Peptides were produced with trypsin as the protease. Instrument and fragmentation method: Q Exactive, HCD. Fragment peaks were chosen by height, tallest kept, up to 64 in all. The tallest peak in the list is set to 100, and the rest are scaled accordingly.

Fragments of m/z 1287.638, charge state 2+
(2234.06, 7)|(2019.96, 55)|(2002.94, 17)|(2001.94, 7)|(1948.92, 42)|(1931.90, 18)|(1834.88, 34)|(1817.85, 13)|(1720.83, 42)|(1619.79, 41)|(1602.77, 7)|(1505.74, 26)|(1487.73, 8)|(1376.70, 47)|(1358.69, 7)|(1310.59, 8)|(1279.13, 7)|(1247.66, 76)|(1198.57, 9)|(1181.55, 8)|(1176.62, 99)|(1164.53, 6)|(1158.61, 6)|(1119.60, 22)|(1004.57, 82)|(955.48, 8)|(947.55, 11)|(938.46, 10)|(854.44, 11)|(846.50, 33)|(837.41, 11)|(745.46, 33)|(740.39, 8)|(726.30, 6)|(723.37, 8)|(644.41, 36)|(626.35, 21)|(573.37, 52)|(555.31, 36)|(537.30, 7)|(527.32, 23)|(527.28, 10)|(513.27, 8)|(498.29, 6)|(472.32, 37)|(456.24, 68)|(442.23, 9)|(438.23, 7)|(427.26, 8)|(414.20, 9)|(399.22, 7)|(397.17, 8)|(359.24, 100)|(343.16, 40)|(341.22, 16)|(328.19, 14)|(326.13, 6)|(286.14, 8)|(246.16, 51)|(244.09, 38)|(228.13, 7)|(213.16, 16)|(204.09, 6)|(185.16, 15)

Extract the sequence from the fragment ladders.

Precursor neutral mass is 2573.261 Da (m/z 1287.638, charge state 2+).

y series from the C-terminal end, starting value H2O + H+ (19.018):
y2 246.16: +227.14 = a gap that could be A + R, or L/I + N, or Q + V
y3 359.24: +113.08 = L/I
y4 472.32: +113.08 = L/I
y5 573.37: +101.05 = T
y6 644.41: +71.04 = A
y7 745.46: +101.05 = T
y8 846.50: +101.04 = T
y9 947.55: +101.05 = T
y10 1004.57: +57.02 = G
y11 1119.60: +115.03 = D
y12 1176.62: +57.02 = G
y13 1247.66: +71.04 = A
y14 1376.70: +129.04 = E
y15 1505.74: +129.04 = E
y16 1619.79: +114.05 = N
y17 1720.83: +101.04 = T
y18 1834.88: +114.05 = N
y19 1948.92: +114.04 = N
y20 2019.96: +71.04 = A
y22 2234.06: +214.10 = a gap that could be D + V
End of the y ladder to MH+: 340.21 = a gap that this step does not resolve

Beginning at a proton (1.007), read the b ions from the N-terminus:
b2 213.16: +212.15 = a gap that could be L/I + V
b3 341.22: +128.06 = Q
b4 456.24: +115.02 = D
b5 555.31: +99.07 = V
b6 626.35: +71.04 = A
b7 740.39: +114.04 = N
b8 854.44: +114.05 = N
b9 955.48: +101.04 = T
b11 1198.57: +243.09 = a gap that could be D + Q, or E + N, or G + W

What the steps support is <gap 212.15>QDVANNTNEEAGDGTTTATLL<gap 227.14>; they leave the rest open. Read L as L or I.

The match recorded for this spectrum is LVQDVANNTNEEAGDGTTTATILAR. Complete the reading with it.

212.15 = LV (calculated 212.152)
227.14 = AR (calculated 227.138)
The whole peptide comes to 2573.257 Da, against 2573.261 measured.

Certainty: 99%
Annotated peaks:
185.16  a2
213.16  b2
228.13  int. VQ
244.09  int. QD
246.16  y2
286.14  int. DVA
341.22  b3
343.16  int. VQD
359.24  y3
414.20  int. QDVA
438.23  b4-H2O
442.23  int. VQDV
456.24  b4
472.32  y4
527.32  a5
537.30  b5-H2O
555.31  b5
573.37  y5
626.35  b6
644.41  y6
723.37  b7-NH3
740.39  b7
745.46  y7
837.41  b8-NH3
846.50  y8
854.44  b8
938.46  b9-NH3
947.55  y9
955.48  b9
1004.57  y10
1119.60  y11
1158.61  y12-H2O
1176.62  y12
1181.55  y23^2
1198.57  b11
1247.66  y13
1279.13  precursor-NH3^2
1310.59  b12-NH3
1358.69  y14-H2O
1376.70  y14
1487.73  y15-H2O
1505.74  y15
1602.77  y16-NH3
1619.79  y16
1720.83  y17
1817.85  y18-NH3
1834.88  y18
1931.90  y19-NH3
1948.92  y19
2001.94  y20-H2O
2002.94  y20-NH3
2019.96  y20
2234.06  y22